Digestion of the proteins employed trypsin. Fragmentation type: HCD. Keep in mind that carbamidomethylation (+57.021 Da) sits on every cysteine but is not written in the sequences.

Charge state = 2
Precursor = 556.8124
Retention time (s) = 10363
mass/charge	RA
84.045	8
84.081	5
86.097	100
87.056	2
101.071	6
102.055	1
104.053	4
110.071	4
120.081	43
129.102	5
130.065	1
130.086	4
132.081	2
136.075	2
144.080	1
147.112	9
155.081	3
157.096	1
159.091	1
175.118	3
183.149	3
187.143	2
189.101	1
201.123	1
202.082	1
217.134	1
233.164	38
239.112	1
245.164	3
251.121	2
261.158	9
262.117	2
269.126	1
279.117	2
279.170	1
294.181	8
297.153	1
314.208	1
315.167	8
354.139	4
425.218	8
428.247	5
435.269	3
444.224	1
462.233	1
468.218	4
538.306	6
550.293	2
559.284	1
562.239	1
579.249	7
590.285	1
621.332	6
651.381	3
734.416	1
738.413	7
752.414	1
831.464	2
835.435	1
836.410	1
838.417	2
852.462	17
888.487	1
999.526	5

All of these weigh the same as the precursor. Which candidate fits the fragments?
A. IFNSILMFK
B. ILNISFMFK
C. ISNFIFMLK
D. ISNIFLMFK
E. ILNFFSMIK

It is A, IFNSILMFK. How many b and y ions does each candidate match? 10 for A, 4 for B, 7 for C, 8 for D and 2 for E.

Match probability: 99%
Matched peaks: immonium K-NH3 (84.081); immonium L/I (86.097); immonium N (87.056); immonium M (104.053); immonium F (120.081); y1-H2O (129.102); y1-NH3 (130.086); y1 (147.112); int SI (201.123); int NS (202.082); a2 (233.164); int MF-CO (251.121); b2 (261.158); int FN (262.117); int MF (279.117); y2 (294.181); int NSI-H2O (297.153); int SIL (314.208); int NSI (315.167); y3 (425.218); int NSIL (428.247); b4-H2O (444.224); b4 (462.233); y4 (538.306); y5 (651.381); y6 (738.413); y7-NH3 (835.435); y7 (852.462); y8 (999.526)
Probable co-eluting peptide: HTDPQISGPLADLFR/3 at m/z 556.29, with y1 (175.118); b2 (239.112); b3 (354.139); y3 (435.269); y4 (550.293); b5 (579.249); y5 (621.332); y6 (734.416); y7 (831.464); y8 (888.487)